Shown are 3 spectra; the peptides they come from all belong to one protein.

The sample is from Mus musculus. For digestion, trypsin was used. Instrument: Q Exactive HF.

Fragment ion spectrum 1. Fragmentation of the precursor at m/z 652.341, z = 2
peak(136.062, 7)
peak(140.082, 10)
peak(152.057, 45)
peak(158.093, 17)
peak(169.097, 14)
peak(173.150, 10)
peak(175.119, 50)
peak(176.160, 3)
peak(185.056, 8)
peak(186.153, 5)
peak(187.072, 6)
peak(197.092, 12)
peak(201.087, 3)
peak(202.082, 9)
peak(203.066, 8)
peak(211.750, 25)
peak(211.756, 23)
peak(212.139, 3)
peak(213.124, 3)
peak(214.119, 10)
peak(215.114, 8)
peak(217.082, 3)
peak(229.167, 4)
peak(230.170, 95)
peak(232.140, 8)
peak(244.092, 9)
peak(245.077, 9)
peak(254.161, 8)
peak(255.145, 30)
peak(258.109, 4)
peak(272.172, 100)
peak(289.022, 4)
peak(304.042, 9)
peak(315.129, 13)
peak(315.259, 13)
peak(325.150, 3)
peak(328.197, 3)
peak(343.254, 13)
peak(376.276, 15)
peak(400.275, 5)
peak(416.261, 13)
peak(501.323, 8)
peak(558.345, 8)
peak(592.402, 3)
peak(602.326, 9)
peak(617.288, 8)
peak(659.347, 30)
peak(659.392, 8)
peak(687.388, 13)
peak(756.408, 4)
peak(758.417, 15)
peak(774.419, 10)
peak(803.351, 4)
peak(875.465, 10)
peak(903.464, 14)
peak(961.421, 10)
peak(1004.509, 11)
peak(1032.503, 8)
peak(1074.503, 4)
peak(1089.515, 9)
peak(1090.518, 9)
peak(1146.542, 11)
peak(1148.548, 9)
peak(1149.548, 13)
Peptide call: (tmt)-LGTGESEEPR
Confidence: secure
Peaks accounted for: 158.09 [y1-NH3]; 175.12 [y1]; 230.17 [tag ion]; 254.16 [y2-H2O]; 255.15 [y2-NH3]; 272.17 [y2]; 315.26 [a1]; 343.25 [b1]; 400.28 [b2]; 501.32 [b3]; 558.35 [b4]; 617.29 [y5]; 659.39 [a5]; 687.39 [b5]; 756.41 [b6-H2O]; 774.42 [b6]; 803.35 [y7]; 875.47 [a7]; 903.46 [b7]; 961.42 [y9]; 1004.51 [a8]; 1032.50 [b8]

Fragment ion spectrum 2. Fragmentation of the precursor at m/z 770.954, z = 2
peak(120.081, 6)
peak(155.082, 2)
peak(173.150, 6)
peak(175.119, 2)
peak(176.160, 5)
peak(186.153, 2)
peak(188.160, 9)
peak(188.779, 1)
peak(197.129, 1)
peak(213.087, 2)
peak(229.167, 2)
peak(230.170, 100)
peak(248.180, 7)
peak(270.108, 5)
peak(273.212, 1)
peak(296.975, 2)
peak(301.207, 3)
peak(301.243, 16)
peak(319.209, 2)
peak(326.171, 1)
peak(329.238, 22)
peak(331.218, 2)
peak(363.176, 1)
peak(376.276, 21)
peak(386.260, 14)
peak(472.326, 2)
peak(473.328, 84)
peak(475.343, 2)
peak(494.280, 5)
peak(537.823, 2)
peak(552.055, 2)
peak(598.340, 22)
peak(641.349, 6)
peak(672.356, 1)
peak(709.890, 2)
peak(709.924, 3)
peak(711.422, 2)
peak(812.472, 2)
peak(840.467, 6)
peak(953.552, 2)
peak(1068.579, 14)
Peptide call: (tmt)-VGPDLELDPK(tmt)
Confidence: secure
Peaks accounted for: 155.08 [GP internal]; 213.09 [PD internal]; 230.17 [tag ion]; 270.11 [GPD internal]; 301.24 [a1]; 326.17 [PDL internal]; 329.24 [b1]; 376.28 [y1]; 386.26 [b2]; 473.33 [y2]; 598.34 [b4]; 711.42 [b5]; 812.47 [y5-H2O]; 840.47 [b6]; 953.55 [b7]; 1068.58 [b8]

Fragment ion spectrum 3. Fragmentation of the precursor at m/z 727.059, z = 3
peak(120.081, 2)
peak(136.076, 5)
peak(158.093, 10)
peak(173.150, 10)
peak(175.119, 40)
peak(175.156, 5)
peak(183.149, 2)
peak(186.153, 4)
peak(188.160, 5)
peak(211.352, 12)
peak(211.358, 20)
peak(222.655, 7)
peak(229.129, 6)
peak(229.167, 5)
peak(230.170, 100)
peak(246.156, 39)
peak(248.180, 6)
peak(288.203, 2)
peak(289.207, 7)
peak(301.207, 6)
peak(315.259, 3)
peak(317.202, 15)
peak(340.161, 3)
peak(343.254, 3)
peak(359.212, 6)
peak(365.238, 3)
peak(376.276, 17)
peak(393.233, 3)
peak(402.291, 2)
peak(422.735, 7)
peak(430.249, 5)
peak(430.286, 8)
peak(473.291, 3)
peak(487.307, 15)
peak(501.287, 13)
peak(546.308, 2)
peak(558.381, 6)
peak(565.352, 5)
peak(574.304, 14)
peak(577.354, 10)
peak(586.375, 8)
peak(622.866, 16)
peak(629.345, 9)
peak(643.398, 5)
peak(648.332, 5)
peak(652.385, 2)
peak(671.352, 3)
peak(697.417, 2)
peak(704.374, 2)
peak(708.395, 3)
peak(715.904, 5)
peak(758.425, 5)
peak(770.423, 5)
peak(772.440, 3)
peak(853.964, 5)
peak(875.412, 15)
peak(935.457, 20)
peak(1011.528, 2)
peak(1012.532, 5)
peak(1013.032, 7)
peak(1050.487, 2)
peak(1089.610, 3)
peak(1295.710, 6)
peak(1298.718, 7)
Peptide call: (tmt)-SLGVGEK(tmt)DWTSSVEAR
Confidence: probable
Peaks accounted for: 158.09 [y1-NH3]; 175.12 [y1]; 229.13 [y2-NH3]; 230.17 [tag ion]; 246.16 [y2]; 289.21 [a1]; 317.20 [b1]; 402.29 [a2]; 430.29 [b2]; 487.31 [b3]; 558.38 [a4]; 565.35 [b7(2+)]; 586.38 [b4]; 622.87 [b8(2+)]; 643.40 [b5]; 648.33 [y6]; 704.37 [y10(2+)]; 715.90 [b9(2+)]; 772.44 [b6]; 935.46 [y8]; 1050.49 [y9]

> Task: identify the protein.
182 kDa tankyrase-1-binding protein (Tnks1bp1, P58871).